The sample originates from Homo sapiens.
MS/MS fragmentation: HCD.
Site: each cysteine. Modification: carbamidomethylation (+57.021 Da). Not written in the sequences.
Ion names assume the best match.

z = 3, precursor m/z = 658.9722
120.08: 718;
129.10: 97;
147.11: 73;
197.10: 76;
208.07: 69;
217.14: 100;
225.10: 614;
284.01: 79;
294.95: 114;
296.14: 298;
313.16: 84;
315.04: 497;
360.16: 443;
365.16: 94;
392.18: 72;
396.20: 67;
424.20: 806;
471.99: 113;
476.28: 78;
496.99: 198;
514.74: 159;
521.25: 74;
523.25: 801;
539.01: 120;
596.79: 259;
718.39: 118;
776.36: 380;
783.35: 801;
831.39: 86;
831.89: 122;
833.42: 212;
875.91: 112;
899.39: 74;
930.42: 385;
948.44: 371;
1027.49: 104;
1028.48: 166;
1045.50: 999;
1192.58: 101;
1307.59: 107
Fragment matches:
- y1 +K, 147.11
- y4 +NSK, 476.28
- y6 +NQ, 718.39
- y7 +D, 833.42
- y8 +D, 948.44
- y9 +P, 1045.50
- y9^2+, 523.25
- y10 +F, 1192.58
- y10^2+, 596.79
- y11 +D, 1307.59
- y13^2+ +PF, 776.36
- y15^2+ +AQ, 875.91
- b2 +SH, 225.10
- b3 +A, 296.14
- b4 +Q, 424.20
- b5 +P, 521.25
- b7 +FD, 783.35
- b7^2+, 392.18
- b8 +F, 930.42
- y1-H2O, 129.10
- y9-H2O, 1027.49
- y9-NH3, 1028.48
- y9-NH3^2+, 514.74
- y14-H2O^2+, 831.39
- y14-NH3^2+, 831.89
- a2, 197.10
- a4, 396.20
- PFD internal, 360.16
- Imm-F, 120.08
Putative peptide: SHAQPFDFPDDNQNSKK
Confidence in the match: 99%
Runners-up: none close
Formula: C85H123N25O30
Mass error: +4.0 ppm
Protein: Gap junction alpha-1 protein (GJA1, P17302)
Protein's organism: Homo sapiens
Stretches of unproven order: S1-H2, N12-Q13, N14-K16